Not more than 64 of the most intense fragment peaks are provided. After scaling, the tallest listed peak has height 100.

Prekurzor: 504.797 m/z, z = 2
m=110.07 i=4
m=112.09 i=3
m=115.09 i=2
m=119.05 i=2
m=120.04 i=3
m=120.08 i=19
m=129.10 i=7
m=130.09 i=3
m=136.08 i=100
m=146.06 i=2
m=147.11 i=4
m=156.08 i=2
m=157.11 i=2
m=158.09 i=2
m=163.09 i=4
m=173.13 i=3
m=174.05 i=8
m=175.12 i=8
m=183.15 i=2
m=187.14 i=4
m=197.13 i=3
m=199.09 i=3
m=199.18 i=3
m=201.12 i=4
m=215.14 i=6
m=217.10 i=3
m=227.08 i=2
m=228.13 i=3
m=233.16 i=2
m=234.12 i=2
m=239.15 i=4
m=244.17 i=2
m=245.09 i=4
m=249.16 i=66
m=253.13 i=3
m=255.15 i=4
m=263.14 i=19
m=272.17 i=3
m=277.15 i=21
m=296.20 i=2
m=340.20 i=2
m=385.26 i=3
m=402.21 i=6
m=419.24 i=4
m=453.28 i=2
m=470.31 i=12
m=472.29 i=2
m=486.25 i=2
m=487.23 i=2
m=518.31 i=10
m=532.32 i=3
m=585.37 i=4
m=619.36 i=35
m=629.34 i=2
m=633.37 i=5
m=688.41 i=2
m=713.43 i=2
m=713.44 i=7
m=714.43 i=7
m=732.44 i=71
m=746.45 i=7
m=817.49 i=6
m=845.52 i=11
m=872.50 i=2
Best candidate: YLLTVRPF
P(correct): 0.99
Lower-ranked matches: -
Modifications: none
Matched intensity: 74%
Neutral mass: 1007.579 Da
Termini: one end was not made by the enzyme
Order not shown by the fragments: P7-F8
Peak annotations: 112.09: imm(R-NH3), 120.08: imm(F), 136.08: imm(Y), 173.13: TV-CO internal, 187.14: LT-CO internal, 197.13: LT-H2O internal, 201.12: TV internal, 215.14: LT internal, 249.16: a2, 263.14: y2, 277.15: b2, 402.21: y3-NH3, 419.24: y3, 470.31: LTVR internal, 518.31: y4, 619.36: y5, 714.43: y6-H2O, 732.44: y6, 746.45: b6, 845.52: y7

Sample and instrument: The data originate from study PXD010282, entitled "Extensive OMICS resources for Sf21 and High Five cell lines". Organisms in this study: Spodoptera frugiperda and Trichoplusia ni. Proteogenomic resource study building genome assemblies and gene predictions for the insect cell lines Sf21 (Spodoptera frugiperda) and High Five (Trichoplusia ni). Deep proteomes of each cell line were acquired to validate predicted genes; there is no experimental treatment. Conditions of this sample: strain: Sf21; material: cells; extract: tryptic peptides, high pH reversed-phase prefractionated; method: MaxQuant Andromeda peak list, HCD FTMS. Peptides were generated by digestion with trypsin. Fragments with a clear isotope pattern were recalculated as singly charged ions.